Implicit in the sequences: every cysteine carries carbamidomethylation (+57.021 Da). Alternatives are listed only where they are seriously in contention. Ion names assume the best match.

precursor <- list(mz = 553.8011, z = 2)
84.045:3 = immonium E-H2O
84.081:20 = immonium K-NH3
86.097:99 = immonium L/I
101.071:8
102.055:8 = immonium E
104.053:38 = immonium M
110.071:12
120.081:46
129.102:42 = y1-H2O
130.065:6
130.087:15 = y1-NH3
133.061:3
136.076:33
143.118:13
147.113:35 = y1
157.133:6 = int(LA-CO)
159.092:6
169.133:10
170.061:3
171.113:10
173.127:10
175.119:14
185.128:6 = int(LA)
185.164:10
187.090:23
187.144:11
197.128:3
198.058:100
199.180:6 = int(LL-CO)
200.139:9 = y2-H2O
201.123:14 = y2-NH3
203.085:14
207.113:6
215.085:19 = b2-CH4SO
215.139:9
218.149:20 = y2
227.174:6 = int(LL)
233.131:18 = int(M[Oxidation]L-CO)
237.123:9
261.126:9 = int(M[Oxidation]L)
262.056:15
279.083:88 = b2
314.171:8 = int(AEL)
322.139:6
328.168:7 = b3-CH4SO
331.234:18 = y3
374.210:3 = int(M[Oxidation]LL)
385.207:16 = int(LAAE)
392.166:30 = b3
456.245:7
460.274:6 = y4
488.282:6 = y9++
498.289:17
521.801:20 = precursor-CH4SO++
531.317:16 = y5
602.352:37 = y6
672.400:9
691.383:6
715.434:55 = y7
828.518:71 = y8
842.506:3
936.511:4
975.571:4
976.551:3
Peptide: MM[Oxidation]LLAAELAK, 0.50 or MM[Oxidation]ILAAELAK, 0.50
These differ only by I and L, which have the same mass.

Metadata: Peptides were produced with trypsin as the protease.